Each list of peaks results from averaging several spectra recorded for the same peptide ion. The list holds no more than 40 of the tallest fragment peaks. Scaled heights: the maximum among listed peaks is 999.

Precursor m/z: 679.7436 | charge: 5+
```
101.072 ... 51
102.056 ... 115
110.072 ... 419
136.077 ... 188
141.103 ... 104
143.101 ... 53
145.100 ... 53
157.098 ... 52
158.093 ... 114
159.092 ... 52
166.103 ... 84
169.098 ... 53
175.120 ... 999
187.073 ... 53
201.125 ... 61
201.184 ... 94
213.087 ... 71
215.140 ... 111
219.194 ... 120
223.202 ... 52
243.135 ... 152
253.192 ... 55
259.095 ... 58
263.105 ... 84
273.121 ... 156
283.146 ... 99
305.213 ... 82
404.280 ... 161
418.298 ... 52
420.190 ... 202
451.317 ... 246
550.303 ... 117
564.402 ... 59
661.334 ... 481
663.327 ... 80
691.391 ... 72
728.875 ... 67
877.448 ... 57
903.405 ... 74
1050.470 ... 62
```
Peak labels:
ion	m/z
b_1 +[+304.2054]-V	404.280
b_4 +TGE	691.391
imm E	102.056
imm H	110.072
imm W	159.092
intact tag	305.213
Best hit: [+304.2054]-VTGETNTDDLSPAPDAWSRPDIPLHALAM (prob. 60%)

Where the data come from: Organism of origin: Escherichia coli. The spectra were recorded with HCD fragmentation.